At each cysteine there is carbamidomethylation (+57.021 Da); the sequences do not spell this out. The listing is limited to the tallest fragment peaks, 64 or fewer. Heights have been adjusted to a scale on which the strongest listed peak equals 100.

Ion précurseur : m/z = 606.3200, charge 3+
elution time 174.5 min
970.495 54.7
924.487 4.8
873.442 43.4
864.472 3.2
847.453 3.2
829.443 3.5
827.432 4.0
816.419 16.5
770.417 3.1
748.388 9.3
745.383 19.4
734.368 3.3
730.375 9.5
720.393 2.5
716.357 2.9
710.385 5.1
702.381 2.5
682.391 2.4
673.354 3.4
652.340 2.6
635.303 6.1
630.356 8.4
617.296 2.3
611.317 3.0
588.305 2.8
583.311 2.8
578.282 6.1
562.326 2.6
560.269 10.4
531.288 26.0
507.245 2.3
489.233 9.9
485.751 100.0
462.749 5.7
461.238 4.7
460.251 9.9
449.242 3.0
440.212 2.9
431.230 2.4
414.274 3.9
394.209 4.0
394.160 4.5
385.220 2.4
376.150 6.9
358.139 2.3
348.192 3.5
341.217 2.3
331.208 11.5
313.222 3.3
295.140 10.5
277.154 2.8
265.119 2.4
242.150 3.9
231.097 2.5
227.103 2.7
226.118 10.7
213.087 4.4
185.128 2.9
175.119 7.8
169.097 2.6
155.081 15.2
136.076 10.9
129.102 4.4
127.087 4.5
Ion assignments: 127.087 -> internal PG-CO | 136.076 -> imm(Y) | 155.081 -> internal PG | 175.119 -> y1 | 185.128 -> internal LA | 213.087 -> b2-H2O | 226.118 -> internal PGA | 231.097 -> b2 | 242.150 -> internal ALG | 265.119 -> internal TY | 277.154 -> internal YL | 331.208 -> y3 | 341.217 -> internal ALGV | 348.192 -> internal YLA | 376.150 -> b3-H2O | 394.160 -> b3 | 440.212 -> internal PGAS(+27.99)V | 449.242 -> internal TYLA | 460.251 -> y4 | 485.751 -> y10++ | 489.233 -> b4-H2O | 507.245 -> b4 | 531.288 -> y5 | 560.269 -> b5-H2O | 578.282 -> b5 | 630.356 -> y6 | 673.354 -> b6-H2O | 720.393 -> a7 | 730.375 -> b7-H2O | 745.383 -> y7 | 748.388 -> b7 | 816.419 -> y8 | 829.443 -> b8-H2O | 847.453 -> b8 | 873.442 -> y9 | 970.495 -> y10
Peptide: ETYLALGVPGAS(+27.99)VAEGVR
Estimated confidence: highly likely, 90%
Intensity explained: 81%; Observed mass: 1815.938 Da; Order taken from the database: E1-T2, L6-G7, G16-V17

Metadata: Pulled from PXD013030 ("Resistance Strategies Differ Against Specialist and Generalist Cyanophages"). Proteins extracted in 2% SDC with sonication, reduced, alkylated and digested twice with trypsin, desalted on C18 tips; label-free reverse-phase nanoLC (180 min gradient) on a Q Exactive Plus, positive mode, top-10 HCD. Conditions of this sample: organism: Synechococcus; treatment: cyanophage infection. Protease for the digest: trypsin. The data were collected using HCD fragmentation.